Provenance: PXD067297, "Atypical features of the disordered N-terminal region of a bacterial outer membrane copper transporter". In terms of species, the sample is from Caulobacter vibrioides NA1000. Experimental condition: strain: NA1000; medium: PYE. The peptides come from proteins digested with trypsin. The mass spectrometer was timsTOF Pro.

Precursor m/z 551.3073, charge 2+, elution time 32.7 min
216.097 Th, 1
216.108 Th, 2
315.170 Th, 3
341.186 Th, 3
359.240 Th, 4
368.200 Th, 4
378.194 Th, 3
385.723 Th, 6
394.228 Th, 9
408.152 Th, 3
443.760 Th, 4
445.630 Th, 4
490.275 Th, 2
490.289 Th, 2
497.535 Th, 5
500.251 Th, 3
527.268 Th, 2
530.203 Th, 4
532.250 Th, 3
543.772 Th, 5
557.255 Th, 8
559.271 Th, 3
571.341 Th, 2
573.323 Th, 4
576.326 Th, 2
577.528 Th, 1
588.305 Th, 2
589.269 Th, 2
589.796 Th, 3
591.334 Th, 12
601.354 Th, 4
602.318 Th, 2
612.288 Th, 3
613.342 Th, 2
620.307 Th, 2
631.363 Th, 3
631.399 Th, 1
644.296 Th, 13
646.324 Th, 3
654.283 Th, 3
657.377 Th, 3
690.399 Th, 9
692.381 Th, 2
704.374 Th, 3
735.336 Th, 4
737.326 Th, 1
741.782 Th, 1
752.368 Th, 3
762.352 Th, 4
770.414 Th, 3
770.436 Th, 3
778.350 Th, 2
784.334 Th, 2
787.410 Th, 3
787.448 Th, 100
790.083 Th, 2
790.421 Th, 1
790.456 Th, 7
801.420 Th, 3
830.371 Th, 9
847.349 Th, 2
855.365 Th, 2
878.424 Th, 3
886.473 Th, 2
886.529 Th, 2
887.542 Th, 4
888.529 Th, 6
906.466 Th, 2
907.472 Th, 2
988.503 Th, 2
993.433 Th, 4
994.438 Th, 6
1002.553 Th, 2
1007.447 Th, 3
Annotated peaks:
- 359.24: y3 +LAR
- 490.28: y4 +M
- 591.33: y5 +T
- 690.40: y6 +V
- 787.45: y7 +P
- 394.23: y7(2+)
- 886.53: y8 +V
- 443.76: y8(2+)
- 216.10: b2 +TN
- 315.17: b3 +V
- 573.32: y5-H2O
- 770.41: y7-NH3
Best candidate: TNVPVTMLAR (confidence 0.99)
Intensity explained: 43% | Backbone bonds with an ion: 6 of 9 | Protein match: Recombination protein RecR (recR, B8GYE0) | Position in protein: 165-174 | Order not fixed by the main ion series: T1-N2, L8-R10